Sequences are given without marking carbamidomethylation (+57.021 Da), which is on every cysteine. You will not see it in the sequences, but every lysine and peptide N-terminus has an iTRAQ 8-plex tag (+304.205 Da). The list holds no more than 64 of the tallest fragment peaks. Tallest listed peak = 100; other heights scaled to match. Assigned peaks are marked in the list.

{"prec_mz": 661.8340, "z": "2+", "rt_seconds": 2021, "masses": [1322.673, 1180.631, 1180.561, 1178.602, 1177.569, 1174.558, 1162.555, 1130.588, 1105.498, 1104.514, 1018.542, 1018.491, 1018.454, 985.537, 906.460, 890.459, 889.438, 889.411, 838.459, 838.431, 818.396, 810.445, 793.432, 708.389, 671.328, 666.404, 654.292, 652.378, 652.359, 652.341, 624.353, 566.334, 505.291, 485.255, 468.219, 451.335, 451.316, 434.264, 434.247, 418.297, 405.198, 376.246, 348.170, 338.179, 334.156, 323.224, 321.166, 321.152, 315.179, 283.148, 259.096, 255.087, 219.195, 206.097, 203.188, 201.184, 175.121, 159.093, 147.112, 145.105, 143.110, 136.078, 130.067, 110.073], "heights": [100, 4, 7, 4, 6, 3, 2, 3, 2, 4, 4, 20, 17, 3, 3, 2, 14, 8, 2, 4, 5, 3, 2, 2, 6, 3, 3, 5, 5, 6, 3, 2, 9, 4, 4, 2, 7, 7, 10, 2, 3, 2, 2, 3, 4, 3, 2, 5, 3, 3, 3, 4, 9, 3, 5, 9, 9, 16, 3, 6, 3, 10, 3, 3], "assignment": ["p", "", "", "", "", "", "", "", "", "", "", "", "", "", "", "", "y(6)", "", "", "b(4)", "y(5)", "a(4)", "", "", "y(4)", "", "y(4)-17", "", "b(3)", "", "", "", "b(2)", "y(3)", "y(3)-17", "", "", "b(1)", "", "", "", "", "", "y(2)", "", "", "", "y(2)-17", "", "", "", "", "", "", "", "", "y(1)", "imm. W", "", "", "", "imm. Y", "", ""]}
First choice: EAFWFYR
Probability correct: 99%
Modifications: only the fixed ones; Monoisotopic mass: 1321.6762 Da; Matched intensity: 49%; Precursor neutral mass: 1321.653 Da; Order not fixed by the main ion series: none

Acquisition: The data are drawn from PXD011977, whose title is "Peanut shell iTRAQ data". In terms of species, the sample is from Arachis hypogaea. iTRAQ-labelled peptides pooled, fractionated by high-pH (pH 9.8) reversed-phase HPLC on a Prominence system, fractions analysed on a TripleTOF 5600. Sample details: run type: fraction series; material: shell; extract: high-pH reversed-phase peptide fraction; itraq channels: mixed treatment conditions. Proteins were cut into peptides with trypsin. Run on TripleTOF 5600.